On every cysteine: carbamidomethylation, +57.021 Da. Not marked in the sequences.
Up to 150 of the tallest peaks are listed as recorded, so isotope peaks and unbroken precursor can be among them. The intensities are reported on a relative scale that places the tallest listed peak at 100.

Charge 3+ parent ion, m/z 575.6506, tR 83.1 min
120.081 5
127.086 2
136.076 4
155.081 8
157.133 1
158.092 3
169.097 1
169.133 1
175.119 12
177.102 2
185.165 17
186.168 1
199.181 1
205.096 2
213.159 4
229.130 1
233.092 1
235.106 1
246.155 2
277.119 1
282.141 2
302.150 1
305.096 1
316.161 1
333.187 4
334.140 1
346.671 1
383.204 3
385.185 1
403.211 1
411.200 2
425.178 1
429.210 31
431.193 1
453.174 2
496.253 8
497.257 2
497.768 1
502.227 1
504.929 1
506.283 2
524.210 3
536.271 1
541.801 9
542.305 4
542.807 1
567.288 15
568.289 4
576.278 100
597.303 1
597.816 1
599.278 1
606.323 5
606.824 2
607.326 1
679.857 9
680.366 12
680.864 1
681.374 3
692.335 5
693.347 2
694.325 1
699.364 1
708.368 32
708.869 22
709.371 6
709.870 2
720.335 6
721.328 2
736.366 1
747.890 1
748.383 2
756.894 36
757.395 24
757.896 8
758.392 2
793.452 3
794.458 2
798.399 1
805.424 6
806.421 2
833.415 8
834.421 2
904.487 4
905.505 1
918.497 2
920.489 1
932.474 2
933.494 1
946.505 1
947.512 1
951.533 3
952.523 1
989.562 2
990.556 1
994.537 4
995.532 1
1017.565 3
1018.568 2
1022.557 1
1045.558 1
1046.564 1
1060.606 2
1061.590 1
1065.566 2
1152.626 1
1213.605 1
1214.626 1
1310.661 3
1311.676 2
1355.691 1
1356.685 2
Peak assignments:
ion	m/z
y(1) +R	175.119
y(2) +A	246.155
y(3) +S	333.187
y(4) +Y	496.253
y(5) +A	567.288
y(6) +L	680.366
y(7) +L	793.452
y(10) +APV	1060.606
y(11)++ +E(na)	606.323
y(12)++ +F	679.857
y(13)++ +G	708.368
y(14)++ +P	756.894
y(14)+++	504.929
b(2) +LV	213.159
b(7)	736.366
b(8) +P	833.415
b(9) +V	932.474
b(10) +L	1045.558
y(1)-NH3	158.092
y(2)-NH3	229.130
y(3)-NH3	316.161
y(11)-NH3++	597.816
y(13)-H2O++	699.364
y(14)-H2O++	747.890
y(14)-NH3++	748.383
a(2)	185.165
a(8)	805.424
a(9)	904.487
internal PG-CO	127.086
internal PG	155.081
internal AP	169.097
internal GF-CO	177.102
internal GF	205.096
internal AY	235.106
internal PGF	302.150
internal PGFE(na)	453.174
internal PGFE(na)A	524.210
Imm-F	120.081
Imm-Y	136.076
a(2) iso1	186.168
y(4) iso1	497.257
y(5) iso1	568.289
y(11)++ iso1	606.824
y(11)++ iso2	607.326
y(6) iso1	681.374
y(13)++ iso1	708.869
y(13)++ iso2	709.371
y(13)++ iso3	709.870
y(14)++ iso1	757.395
y(14)++ iso2	757.896
y(14)++ iso3	758.392
y(7) iso1	794.458
a(8) iso1	806.421
b(8) iso1	834.421
b(10) iso1	1046.564
Best candidate: LVPGFEAPVLLAYSAR + a sodium ion in place of a proton (+21.982 Da) (site open) (prob. 90%)
Neutral mass: 1723.930 Da

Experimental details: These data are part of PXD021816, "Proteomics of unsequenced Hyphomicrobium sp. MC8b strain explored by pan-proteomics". Taxon: Hyphomicrobium sp. MC8b. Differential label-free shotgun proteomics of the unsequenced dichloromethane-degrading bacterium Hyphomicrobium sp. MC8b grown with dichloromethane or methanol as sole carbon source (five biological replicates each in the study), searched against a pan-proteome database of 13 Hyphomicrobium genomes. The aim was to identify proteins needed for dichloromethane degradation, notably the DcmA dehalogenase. Sample conditions: strain: MC8b; material: cells; medium: mineral minimal medium; time: exponential phase; genome: PRJEB40967. Digestion of the proteins employed trypsin. Run on Q Exactive HF.